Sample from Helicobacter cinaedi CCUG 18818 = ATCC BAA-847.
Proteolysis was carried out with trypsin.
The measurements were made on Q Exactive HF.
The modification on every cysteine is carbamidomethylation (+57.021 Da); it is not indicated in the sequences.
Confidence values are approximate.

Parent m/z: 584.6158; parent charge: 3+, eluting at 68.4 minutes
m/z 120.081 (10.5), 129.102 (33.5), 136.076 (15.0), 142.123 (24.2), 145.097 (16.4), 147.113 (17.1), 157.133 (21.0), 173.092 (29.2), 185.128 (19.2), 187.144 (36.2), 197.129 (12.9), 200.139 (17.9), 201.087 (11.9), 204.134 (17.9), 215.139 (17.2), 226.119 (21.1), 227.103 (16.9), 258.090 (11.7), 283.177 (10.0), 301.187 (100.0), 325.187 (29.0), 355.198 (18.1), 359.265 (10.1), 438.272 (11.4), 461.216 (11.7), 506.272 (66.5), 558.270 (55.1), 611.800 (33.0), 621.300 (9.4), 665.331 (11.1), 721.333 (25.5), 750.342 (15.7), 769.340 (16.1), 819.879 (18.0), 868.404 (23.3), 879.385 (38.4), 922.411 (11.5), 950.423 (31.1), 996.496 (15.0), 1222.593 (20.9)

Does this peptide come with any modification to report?
No, none to report.

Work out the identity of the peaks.
y1	147.113
y2	204.134
y3	301.187
y4	461.216
y5	558.270
y6	721.333
y7	868.404
y8	996.496
y10	1222.593
y10++	611.800
y14++	819.879
b2	215.139
y1-H2O	129.102
y3-H2O	283.177
b2-H2O	197.129
a2	187.144
int. TA-CO	145.097
int. TA	173.092
int. AE	201.087
int. PE	227.103
int. PC	258.090
int. PEK	355.198
int. PEKFY	665.331
imm. F	120.081
imm. Y	136.076

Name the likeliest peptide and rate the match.
ITAEDPEKFYPCPGK - 0.99